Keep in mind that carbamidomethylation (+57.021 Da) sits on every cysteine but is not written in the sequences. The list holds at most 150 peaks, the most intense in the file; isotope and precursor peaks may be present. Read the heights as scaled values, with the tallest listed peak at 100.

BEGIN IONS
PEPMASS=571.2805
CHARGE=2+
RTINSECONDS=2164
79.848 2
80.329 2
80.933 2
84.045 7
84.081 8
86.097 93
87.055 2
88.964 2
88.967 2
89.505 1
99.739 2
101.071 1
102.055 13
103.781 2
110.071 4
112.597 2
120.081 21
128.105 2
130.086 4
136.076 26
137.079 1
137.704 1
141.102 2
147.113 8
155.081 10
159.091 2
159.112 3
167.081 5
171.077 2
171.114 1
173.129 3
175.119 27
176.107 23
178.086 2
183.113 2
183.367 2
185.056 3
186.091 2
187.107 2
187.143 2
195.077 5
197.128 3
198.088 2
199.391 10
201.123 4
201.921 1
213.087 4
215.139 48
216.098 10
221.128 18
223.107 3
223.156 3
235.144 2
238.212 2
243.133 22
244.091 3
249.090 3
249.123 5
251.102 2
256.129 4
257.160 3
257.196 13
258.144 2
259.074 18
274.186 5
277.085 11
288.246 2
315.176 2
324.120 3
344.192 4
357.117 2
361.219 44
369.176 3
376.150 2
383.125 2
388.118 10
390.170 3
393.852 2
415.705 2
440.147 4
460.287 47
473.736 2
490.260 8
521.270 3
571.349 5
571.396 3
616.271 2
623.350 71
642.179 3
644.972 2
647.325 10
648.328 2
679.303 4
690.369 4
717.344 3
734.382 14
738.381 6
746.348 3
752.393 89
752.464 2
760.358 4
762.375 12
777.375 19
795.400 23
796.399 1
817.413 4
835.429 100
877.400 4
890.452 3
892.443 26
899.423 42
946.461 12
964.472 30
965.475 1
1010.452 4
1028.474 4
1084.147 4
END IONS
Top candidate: LEM[+15.9949]EYVSVR
Confidence in the match: almost certain, 99%
Next best: none found
Calculated monoisotopic mass: 1140.5485 Da
Precursor mass error: -1.8 ppm
Matched intensity: 64%
Cleavages seen: 8 of 8
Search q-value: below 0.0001
Organism: Schistosoma mansoni
Peak assignments:
mz,ion
84.045,imm E-H2O
86.097,imm L/I
102.055,imm E
136.076,imm Y
137.079,imm Y iso1
159.112,int(VS-CO)
175.119,y1
187.107,int(VS)
215.139,a2
243.133,b2
249.090,int(EM[+15.9949]-CO)
257.160,y2-NH3
259.074,int(EM[+15.9949]-H2O)
274.186,y2
277.085,int(EM[+15.9949])
344.192,y3-NH3
361.219,y3
390.170,b3
440.147,int(M[+15.9949]EY)
460.287,y4
623.350,y5
717.344,b6-CH4SO
734.382,y6-H2O
752.393,y6
835.429,y7-CH4SO
899.423,y7
964.472,y8-CH4SO
965.475,y8-CH4SO iso1
1010.452,y8-H2O
1028.474,y8

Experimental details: Species sampled: Schistosoma mansoni. Sample details: material: esophageal fragment of adult worm; time: adult, 45 days after mouse infection. Protease used: trypsin. Instrument: Q Exactive HF.